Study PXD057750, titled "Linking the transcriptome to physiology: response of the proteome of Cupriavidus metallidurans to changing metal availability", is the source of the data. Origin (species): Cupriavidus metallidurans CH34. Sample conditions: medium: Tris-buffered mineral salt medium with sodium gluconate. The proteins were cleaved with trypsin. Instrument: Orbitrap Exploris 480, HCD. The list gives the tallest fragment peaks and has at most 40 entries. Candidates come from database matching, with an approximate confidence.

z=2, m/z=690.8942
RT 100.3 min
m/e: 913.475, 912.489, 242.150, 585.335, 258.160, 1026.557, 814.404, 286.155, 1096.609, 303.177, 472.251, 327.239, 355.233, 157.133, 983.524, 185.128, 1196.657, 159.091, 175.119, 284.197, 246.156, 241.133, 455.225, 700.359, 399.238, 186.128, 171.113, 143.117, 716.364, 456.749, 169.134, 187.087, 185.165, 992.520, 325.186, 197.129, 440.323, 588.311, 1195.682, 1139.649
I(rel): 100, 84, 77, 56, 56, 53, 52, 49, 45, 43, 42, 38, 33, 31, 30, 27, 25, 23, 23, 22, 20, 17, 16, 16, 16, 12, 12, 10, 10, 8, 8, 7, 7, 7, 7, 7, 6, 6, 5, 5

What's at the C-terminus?
R = arginine.

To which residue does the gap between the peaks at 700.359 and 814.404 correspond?
Gap 114.045: asparagine (N), residue mass 114.043.

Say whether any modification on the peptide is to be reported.
None to report.

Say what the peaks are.
y1 (175.119), y2 (246.156), y4 (472.251), y5 (585.335), y6 (700.359), y7 (814.404), y8 (913.475), y9 (1026.557), y10 (1139.649), y11 (1196.657), b2 (185.128), b3 (242.150), b4 (355.233), y4-NH3 (455.225), a2 (157.133), a4 (327.239), internal LG-CO (143.117), internal LG (171.113), internal LGL (284.197)

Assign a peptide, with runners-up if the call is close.
ALGLIVNDIPEAR, very high

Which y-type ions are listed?
y1, y2, y4, y5, y6, y7, y8, y9, y10 and y11.

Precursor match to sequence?
From the calculated m/z, 690.8959, an error of -2.5 ppm follows.

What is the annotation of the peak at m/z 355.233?
m/z 355.233, ion b4, the first 4 residues (ALGL), charge 1+.

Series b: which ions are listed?
b2, b3 and b4.